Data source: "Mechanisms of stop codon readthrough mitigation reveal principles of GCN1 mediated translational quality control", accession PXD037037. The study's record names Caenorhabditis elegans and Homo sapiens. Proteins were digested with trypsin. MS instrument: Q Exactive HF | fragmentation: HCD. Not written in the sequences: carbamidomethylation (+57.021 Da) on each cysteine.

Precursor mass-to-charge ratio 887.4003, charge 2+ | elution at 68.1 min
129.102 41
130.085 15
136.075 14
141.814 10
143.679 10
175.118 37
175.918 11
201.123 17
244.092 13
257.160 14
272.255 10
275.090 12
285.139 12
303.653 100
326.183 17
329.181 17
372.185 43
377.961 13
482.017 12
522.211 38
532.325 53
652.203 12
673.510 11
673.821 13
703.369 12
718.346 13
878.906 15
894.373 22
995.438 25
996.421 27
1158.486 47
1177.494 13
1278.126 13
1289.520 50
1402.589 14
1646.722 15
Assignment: unidentified